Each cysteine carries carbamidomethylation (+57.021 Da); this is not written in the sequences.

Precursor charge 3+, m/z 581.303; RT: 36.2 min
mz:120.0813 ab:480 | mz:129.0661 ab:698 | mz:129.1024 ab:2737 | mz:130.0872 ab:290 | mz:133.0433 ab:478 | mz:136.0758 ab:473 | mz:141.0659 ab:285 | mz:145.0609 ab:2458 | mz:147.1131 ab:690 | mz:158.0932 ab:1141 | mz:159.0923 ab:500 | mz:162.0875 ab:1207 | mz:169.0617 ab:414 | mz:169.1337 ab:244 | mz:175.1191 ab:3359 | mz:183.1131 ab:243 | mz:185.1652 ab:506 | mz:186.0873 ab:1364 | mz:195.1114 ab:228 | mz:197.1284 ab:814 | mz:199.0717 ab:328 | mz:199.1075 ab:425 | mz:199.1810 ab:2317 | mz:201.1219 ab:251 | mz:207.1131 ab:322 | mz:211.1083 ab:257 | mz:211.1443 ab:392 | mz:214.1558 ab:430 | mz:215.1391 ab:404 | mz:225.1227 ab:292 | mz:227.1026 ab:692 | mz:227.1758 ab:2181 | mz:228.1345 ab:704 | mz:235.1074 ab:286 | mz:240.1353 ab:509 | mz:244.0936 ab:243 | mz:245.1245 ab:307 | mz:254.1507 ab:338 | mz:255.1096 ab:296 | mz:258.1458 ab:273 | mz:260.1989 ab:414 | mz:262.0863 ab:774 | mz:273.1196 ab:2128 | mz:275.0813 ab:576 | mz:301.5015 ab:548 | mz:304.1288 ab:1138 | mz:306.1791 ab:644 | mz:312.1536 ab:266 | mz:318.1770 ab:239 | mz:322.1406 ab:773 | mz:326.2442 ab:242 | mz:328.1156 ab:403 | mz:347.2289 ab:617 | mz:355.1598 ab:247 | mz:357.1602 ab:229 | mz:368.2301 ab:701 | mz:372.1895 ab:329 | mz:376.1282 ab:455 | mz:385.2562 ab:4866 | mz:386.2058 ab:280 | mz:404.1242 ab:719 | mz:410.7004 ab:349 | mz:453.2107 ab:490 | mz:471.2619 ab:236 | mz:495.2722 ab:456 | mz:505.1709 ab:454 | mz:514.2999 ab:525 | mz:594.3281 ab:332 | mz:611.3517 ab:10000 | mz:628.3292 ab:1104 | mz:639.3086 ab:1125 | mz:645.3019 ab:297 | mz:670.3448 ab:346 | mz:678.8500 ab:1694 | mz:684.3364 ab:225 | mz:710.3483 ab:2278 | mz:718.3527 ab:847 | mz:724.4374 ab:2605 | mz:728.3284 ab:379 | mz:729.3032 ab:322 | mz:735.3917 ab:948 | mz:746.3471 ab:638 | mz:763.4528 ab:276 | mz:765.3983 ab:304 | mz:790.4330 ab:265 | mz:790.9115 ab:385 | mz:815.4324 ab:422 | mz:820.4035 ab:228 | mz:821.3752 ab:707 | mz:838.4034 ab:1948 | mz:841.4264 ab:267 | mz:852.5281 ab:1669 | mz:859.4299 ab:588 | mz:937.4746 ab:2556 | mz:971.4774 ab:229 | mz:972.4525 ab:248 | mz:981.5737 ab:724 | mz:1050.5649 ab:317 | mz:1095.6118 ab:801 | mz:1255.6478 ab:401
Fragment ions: y1 at 175.1191; y3 at 385.2562; y4 at 514.2999; y5 at 611.3517; y5^2 at 306.1791; y6 at 724.4374; y7 at 852.5281; y8 at 981.5737; y9 at 1095.6118; y10 at 1255.6478; y10^2 at 628.3292; y11^2 at 678.8500; y12^2 at 735.3917; b2 at 145.0609; b3 at 273.1196; b4 at 386.2058; y1-NH3 at 158.0932; y3-NH3 at 368.2301; y5-NH3 at 594.3281; y11-NH3^2 at 670.3448; y13-NH3^2 at 790.9115; b3-H2O at 255.1096; a3 at 245.1245; GQ internal at 186.0873; LT-H2O internal at 197.1284; PE-CO internal at 199.1075; LP internal at 211.1443; LT internal at 215.1391; PE internal at 227.1026; EK-H2O internal at 240.1353; NE internal at 244.0936; EK internal at 258.1458; TC internal at 262.0863; CN internal at 275.0813; NEK internal at 372.1895; TCN internal at 376.1282; CNE internal at 404.1242; TCNE internal at 505.1709; C(cam) immonium at 133.0433
Assignment: SGQLTCNEKLPEPLR
Estimated probability: 99%
Mods: only the fixed ones
Theoretical neutral mass: 1740.8829 Da
Intensity explained: 55%
Bonds covered: 12 of 14

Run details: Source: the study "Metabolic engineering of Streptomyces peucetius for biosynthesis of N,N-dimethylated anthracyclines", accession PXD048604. In terms of species, the sample is from Streptomyces peucetius subsp. caesius. The proteins underwent trypsin digestion. Measured on Q Exactive HF (HCD).